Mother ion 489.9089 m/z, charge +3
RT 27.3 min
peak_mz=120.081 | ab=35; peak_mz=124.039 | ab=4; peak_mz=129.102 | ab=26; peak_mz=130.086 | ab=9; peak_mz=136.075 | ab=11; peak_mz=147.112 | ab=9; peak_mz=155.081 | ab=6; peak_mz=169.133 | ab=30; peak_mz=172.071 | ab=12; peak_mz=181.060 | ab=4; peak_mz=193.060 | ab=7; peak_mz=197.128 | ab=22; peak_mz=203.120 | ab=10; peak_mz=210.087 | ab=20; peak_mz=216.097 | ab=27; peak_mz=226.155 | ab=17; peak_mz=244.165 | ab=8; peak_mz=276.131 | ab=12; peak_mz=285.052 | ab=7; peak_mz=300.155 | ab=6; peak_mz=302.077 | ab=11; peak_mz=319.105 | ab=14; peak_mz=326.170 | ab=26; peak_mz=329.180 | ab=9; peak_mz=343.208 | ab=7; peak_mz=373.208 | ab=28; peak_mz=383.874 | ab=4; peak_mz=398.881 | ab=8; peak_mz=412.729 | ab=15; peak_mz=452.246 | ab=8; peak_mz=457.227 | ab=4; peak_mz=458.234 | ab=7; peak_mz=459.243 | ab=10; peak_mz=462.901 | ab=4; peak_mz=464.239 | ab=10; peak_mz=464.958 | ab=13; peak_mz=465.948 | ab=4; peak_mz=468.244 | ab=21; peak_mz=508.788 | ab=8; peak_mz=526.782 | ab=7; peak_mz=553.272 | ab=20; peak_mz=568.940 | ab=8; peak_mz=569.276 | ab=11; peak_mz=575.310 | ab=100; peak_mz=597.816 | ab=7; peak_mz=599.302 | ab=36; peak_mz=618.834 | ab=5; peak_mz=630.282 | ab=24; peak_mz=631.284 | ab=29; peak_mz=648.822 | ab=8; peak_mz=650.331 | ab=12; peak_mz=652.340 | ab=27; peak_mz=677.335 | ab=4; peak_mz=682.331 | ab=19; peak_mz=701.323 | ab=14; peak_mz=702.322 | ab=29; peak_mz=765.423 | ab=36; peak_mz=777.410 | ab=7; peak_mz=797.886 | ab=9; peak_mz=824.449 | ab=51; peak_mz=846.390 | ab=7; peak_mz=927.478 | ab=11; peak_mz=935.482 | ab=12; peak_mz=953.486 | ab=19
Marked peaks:
y1 +K: 147.112
y3 +PE: 373.208
y5 +PE: 599.302
y5^2+: 300.155
y7 +PK: 824.449
y7^2+: 412.729
y8 +E: 953.486
y9^2+ +V: 526.782
y10^2+ +P: 575.310
y10^3+: 383.874
y11^2+ +M(+15.99): 648.822
y12^2+ +G: 677.335
b2 +NG: 172.071
b3 +M(+15.99): 319.105
y1-H2O: 129.102
y1-NH3: 130.086
y8-H2O: 935.482
y8-H2O^2+: 468.244
b3-NH3: 302.077
internal PVE: 326.170
internal EPKP: 452.246
Candidates, best first:
- NGM(+15.99)PVEPKPEPEK	0.98
Modifications: oxidation on M3 | Formula: C63H102N16O22S | Theoretical neutral mass: 1466.7075 Da | Error: -1.8 ppm | Source protein: Nuclear receptor coactivator 4 (NCOA4, Q13772) | Position in protein: 440-452 | Order not fixed by the main ion series: P7-K8, P9-E10, P11-E12

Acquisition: Source organism: Homo sapiens. The protease here was trypsin. MS/MS fragmentation: HCD.